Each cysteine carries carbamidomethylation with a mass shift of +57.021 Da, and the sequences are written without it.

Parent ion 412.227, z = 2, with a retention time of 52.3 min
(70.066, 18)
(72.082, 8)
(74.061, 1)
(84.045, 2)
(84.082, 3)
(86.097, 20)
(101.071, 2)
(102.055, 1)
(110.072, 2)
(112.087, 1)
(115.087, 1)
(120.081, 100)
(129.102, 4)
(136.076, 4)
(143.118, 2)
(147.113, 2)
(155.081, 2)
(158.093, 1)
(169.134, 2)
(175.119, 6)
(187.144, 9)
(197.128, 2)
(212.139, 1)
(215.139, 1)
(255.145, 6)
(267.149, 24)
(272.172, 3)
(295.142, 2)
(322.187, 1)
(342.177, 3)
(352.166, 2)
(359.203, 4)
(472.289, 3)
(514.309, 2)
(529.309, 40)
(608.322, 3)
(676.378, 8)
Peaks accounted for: 70.07 -> imm. P, 86.10 -> imm. L/I, 112.09 -> imm. R-17, 120.08 -> imm. F, 158.09 -> y1-17, 175.12 -> y1, 255.15 -> y2-17, 267.15 -> a2, 272.17 -> y2, 295.14 -> b2, 342.18 -> y3-17, 352.17 -> b3, 359.20 -> y3, 472.29 -> y4, 529.31 -> y5, 676.38 -> y6
Possible identities:
* FFGISPR | 50%
* FFGLSPR | 50%
Precursor neutral mass: 822.439 Da

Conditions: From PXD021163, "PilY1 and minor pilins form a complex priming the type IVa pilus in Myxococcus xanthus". Taxonomy: Myxococcus xanthus DK 1622. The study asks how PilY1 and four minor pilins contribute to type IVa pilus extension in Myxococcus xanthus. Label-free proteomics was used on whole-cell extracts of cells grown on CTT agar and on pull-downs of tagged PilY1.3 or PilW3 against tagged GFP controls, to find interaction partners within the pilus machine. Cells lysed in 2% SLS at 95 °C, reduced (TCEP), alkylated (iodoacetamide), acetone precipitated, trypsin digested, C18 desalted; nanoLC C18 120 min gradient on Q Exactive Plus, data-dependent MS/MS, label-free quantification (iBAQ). Sample details: strain: DK1622 derivative. The protein sample was treated with trypsin for digestion.